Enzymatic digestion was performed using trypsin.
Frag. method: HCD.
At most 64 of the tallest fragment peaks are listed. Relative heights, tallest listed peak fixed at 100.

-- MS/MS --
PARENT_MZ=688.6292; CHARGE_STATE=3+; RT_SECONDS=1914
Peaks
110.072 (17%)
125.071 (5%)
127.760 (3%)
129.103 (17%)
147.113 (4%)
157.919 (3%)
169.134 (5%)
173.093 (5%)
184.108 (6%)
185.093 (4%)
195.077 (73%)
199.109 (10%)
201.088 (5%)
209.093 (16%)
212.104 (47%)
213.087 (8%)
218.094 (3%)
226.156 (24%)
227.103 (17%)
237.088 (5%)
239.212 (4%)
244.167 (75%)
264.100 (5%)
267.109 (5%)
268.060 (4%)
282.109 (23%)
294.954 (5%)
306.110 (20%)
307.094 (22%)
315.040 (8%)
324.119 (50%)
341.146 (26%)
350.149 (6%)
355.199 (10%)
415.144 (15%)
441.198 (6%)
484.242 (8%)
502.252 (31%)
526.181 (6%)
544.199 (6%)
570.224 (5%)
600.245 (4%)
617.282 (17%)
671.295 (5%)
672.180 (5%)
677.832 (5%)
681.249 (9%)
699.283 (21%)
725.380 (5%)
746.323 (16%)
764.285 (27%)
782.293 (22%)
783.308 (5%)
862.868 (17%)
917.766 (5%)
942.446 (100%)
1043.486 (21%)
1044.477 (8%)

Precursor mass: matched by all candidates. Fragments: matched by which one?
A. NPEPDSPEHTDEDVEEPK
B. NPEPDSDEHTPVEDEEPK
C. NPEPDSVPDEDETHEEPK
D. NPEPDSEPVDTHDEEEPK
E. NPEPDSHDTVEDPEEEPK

B fits best. Matches among the b and y ions: 5 for A, 9 for B, 5 for C, 6 for D and 5 for E.

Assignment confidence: 99%
Annotation: 942.446 y8+ | 244.167 y2+ | 195.077 b2-NH3+ | 324.119 b3-NH3+ | 212.104 b2+ | 502.252 y4+ | 341.146 b3+ | 226.156 y2-H2O+ | 699.283 PVEDEE internal | 1043.486 y9+ | 227.103 PE internal | 110.072 immonium H | 129.103 y1-H2O+ | 617.282 y5+ | 209.093 PE-H2O internal | 746.323 y6+ | 415.144 PDSD internal | 199.109 TP internal | 355.199 y3-H2O+ | 681.249 PDSDEH internal | 213.087 PD internal | 484.242 y4-H2O+ | 184.108 a2+ | 441.198 PVED internal | 267.109 EH internal | 147.113 y1+ | 185.093 PD-CO internal